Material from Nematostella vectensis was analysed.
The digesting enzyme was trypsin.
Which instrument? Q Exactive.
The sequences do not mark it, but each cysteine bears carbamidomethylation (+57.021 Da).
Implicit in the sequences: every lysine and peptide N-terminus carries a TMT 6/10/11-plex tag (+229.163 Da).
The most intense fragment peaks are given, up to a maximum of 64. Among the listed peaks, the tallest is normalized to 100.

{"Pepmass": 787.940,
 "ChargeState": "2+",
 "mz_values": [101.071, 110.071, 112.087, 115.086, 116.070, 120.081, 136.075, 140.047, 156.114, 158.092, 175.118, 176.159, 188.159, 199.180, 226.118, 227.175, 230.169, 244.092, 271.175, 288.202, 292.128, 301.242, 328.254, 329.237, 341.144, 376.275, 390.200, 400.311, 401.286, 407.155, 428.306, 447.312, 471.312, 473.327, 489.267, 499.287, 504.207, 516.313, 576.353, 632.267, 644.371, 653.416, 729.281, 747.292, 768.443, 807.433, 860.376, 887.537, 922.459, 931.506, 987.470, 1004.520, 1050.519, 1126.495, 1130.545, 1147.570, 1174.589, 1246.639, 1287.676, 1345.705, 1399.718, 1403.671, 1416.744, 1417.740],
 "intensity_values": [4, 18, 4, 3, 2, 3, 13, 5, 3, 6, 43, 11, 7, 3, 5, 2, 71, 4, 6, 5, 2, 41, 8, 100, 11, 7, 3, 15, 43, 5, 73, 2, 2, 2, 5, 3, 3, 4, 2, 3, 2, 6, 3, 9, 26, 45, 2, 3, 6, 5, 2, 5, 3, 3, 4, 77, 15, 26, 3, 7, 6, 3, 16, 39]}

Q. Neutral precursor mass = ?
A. The calculation (m/z − 1.00728) × 2 returns 1573.865 Da.

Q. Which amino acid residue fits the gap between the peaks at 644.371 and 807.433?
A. Spacing 163.062 -> tyrosine (Y), residue mass 163.063.

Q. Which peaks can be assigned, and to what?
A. y1 (175.12), y2 (288.20), y3 (401.29), y4 (516.31), y5 (644.37), y6 (807.43), y7 (922.46), y8 (1050.52), y9 (1147.57), y10 (1246.64), b1 (329.24), b2 (428.31), b4 (653.42), b5 (768.44), b6 (931.51), b8 (1174.59), b9 (1287.68), y1-NH3 (158.09), y2-NH3 (271.18), y4-NH3 (499.29), y9-NH3 (1130.55), a1 (301.24), a2 (400.31), int(LL-CO) (199.18), int(PQ) (226.12), int(LL) (227.18), int(QD) (244.09), int(YQ) (292.13), int(PQD) (341.14), int(QDY) (407.16), int(PQDY) (504.21), int(PQDYQ) (632.27), int(PQDYQD) (747.29), imm(Q) (101.07), imm(R-NH3) (112.09), imm(Y) (136.08), cleaved tag (230.17)

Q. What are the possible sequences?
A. VVPQDYQDLLR
Reliability: 0.99

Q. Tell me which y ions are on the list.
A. y1, y2, y3, y4, y5, y6, y7, y8, y9 and y10.